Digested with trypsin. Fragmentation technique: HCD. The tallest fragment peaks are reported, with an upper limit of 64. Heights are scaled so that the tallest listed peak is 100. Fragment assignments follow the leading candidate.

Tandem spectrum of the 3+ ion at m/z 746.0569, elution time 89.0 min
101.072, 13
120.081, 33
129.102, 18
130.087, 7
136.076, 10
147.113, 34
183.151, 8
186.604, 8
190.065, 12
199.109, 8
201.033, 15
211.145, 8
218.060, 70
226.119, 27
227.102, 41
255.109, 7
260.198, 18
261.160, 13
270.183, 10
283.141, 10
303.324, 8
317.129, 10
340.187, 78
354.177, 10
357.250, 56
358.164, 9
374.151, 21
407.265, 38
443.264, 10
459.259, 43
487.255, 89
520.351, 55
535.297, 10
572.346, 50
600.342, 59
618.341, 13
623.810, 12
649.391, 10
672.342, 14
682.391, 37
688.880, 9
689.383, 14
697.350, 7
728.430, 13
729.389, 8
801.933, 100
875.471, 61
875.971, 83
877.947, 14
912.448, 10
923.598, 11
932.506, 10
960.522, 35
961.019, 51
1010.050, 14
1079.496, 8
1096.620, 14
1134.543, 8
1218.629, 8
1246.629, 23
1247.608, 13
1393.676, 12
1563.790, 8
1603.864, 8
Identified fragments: y(15)²⁺ (801.933) | int(IFPE) (487.255) | y(16)²⁺ isotope (875.971) | b(2) (218.060) | y(16)²⁺ (875.471) | y(3) (357.250) | y(18)²⁺ isotope (961.019) | y(18)²⁺ (960.522) | y(1) (147.113) | imm F (120.081) | b(4) (374.151) | y(2) (260.198) | y(1)-H2O (129.102) | y(19)²⁺ (1010.050) | y(13)²⁺ isotope (689.383) | a(2) (190.065) | y(8) (923.598) | b(3) (317.129) | int(VGI) (270.183) | y(13)²⁺ (688.880) | y(1)-NH3 (130.087)
Matches:
- GC[+57.0215]VGIFPEGGSHDRPSLLPIK (prob. 99%)
Modified residues: carbamidomethylation on C2
Elemental formula: C99H158N28O29S
Error: +0.8 ppm
Matched intensity: 49%